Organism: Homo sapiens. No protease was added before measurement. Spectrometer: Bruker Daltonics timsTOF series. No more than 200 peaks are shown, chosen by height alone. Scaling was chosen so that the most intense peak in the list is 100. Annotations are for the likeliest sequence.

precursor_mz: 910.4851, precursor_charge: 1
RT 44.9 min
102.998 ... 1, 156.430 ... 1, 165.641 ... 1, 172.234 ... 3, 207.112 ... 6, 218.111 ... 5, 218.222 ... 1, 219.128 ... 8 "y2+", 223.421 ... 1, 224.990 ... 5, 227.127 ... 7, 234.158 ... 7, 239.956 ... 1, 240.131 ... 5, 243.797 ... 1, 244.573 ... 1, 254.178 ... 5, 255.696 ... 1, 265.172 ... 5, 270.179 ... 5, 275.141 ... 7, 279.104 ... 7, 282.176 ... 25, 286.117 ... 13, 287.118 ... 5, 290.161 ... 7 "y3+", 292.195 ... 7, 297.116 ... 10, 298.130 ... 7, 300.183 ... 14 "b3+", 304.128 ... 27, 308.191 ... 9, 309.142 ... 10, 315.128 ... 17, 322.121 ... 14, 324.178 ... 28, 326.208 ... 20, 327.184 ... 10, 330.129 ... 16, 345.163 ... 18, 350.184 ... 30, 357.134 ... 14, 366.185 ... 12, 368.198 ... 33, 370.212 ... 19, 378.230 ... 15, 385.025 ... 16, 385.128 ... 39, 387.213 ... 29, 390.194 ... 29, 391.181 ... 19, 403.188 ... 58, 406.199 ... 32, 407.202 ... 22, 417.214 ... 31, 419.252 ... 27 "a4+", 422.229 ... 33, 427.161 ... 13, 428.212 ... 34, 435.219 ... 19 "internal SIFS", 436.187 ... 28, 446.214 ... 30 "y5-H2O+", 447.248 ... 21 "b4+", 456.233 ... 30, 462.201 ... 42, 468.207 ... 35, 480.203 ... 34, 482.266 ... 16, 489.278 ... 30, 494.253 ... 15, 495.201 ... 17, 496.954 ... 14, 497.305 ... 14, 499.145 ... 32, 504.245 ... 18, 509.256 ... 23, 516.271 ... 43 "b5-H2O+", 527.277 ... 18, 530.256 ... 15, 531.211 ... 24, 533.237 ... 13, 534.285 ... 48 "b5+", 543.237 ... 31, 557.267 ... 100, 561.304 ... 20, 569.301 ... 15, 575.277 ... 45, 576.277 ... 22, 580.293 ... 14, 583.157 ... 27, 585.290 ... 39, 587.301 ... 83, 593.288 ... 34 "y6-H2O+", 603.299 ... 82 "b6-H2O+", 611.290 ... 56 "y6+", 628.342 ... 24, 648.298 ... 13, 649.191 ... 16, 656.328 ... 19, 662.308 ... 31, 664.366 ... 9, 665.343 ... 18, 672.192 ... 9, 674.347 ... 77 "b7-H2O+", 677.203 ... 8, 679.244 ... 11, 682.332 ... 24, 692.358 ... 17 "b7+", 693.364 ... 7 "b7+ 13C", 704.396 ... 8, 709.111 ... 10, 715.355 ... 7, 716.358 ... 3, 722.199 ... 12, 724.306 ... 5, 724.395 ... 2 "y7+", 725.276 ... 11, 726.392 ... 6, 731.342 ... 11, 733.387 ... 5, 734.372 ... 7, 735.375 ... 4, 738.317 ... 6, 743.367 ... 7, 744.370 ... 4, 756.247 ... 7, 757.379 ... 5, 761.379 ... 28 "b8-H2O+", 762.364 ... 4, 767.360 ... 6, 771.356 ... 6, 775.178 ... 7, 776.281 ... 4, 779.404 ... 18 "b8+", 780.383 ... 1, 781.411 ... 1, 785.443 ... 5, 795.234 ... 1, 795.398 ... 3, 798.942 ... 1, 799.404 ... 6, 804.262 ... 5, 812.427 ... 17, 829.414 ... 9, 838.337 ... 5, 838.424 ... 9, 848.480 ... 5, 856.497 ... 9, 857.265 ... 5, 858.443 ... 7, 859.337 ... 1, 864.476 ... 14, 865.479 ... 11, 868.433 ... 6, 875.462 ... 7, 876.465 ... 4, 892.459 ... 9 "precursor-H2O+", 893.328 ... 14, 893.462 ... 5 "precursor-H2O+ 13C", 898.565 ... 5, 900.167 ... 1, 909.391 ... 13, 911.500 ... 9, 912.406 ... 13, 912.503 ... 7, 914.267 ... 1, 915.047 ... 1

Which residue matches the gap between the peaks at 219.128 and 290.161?
The observed gap, 71.033, agrees with the residue mass of alanine (A), 71.037.

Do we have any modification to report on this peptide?
No, nothing to report.

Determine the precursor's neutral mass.
909.478 Da, found by subtracting 1.00728 from the m/z and multiplying the difference by 1.

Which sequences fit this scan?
{"VSIFSSASL": 0.99}

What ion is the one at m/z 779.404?
m/z 779.404 is identified as b8+, representing the first 8 residues (VSIFSSAS), charge 1+.

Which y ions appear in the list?
y2, y3, y6 and y7.